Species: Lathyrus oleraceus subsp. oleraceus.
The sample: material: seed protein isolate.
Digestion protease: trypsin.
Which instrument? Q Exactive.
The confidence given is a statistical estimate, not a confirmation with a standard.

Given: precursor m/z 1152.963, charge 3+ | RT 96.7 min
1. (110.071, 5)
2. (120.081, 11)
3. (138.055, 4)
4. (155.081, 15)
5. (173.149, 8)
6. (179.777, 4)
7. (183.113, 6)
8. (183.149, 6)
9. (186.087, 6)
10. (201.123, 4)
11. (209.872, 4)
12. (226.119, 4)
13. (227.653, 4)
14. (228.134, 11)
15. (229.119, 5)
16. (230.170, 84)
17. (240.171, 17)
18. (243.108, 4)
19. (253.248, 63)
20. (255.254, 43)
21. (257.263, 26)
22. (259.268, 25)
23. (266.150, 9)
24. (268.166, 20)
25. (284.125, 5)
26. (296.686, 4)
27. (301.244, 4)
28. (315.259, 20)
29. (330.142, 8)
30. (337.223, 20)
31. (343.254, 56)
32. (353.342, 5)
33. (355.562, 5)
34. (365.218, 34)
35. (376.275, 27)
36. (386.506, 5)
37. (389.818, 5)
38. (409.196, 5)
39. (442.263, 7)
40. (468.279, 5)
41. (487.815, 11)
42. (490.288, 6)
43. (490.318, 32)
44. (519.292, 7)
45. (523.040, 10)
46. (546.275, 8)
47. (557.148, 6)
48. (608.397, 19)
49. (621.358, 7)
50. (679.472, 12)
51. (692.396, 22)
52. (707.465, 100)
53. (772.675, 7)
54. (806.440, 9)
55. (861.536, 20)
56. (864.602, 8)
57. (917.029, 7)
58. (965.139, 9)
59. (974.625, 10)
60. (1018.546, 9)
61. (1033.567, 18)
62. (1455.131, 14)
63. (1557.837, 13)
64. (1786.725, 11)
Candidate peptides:
* (+229.16)-IPPAVPGIMFLSGGQSEVEATLNLNAMNK(+229.16) (confidence 90%)
Chemical formula: C148[13C]8H256N36[15N]2O45S2; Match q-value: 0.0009; Residues the ladder does not order: P2-A4, P6-G7, M9-L22, N23-L24
Peak identities:
m/z 376.275: y(1)
m/z 490.318: y(2)
m/z 621.358: y(3)
m/z 692.396: y(4)
m/z 806.440: y(5)
m/z 1033.567: y(7)
m/z 343.254: b(1)
m/z 608.397: b(4)
m/z 707.465: b(5)
m/z 861.536: b(7)
m/z 974.625: b(8)
m/z 315.259: a(1)
m/z 679.472: a(5)
m/z 243.108: int. GGQ
m/z 266.150: int. PPA
m/z 268.166: int. PAV
m/z 330.142: int. SGGQ
m/z 365.218: int. PPAV
m/z 442.263: int. TLNL
m/z 519.292: int. PPAVPG
m/z 546.275: int. PGIMF
m/z 120.081: imm F
m/z 230.170: tag ion